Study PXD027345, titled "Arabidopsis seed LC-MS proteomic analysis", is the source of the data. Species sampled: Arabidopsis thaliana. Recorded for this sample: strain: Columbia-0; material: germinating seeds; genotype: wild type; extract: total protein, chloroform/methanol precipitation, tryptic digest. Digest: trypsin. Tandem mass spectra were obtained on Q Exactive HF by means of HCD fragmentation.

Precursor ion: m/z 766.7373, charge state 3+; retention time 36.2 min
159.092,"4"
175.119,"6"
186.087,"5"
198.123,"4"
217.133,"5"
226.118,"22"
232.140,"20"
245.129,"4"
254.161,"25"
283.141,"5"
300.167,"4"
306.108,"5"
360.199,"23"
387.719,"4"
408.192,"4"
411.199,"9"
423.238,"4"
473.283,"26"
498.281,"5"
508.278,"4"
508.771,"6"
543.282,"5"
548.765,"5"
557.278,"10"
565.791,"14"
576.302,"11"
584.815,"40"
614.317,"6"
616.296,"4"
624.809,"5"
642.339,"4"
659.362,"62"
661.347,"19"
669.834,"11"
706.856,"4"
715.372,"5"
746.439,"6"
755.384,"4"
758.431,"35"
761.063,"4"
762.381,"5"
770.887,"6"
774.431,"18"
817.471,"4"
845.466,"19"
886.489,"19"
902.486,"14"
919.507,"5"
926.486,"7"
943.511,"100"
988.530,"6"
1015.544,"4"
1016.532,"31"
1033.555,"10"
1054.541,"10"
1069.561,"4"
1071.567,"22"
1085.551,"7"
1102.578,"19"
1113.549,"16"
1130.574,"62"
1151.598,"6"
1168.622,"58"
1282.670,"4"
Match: PRPFYLAGNNPQGQVWLQGR
P(correct): 99%
Modified residues: none
Calculated mass: 2297.1818 Da
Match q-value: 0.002
Neutral mass: 2297.190 Da
Ion assignments:
  175.119 y1
  232.140 y2
  360.199 y3
  473.283 y4
  659.362 y5
  758.431 y6
  886.489 y7
  943.511 y8
  1071.567 y9
  1168.622 y10
  584.815 y10(2+)
  1282.670 y11
  254.161 b2
  498.281 b4
  661.347 b5
  774.431 b6
  387.719 b6(2+)
  845.466 b7
  423.238 b7(2+)
  902.486 b8
  1016.532 b9
  508.771 b9(2+)
  1130.574 b10
  565.791 b10(2+)
  614.317 b11(2+)
  706.856 b13(2+)
  770.887 b14(2+)
  642.339 y5-NH3
  926.486 y8-NH3
  1054.541 y9-NH3
  1151.598 y10-NH3
  576.302 y10-NH3(2+)
  1113.549 b10-NH3
  557.278 b10-NH3(2+)
  669.834 b12-NH3(2+)
  746.439 a6
  817.471 a7
  988.530 a9
  1102.578 a10
  761.063 precursor-NH3(3+)
  186.087 internal-QG
  198.123 internal-PQ-CO
  217.133 internal-PF-CO
  226.118 internal-PQ
  245.129 internal-PF
  283.141 internal-PQG
  408.192 internal-PFY
  411.199 internal-PQGQ
  159.092 imm W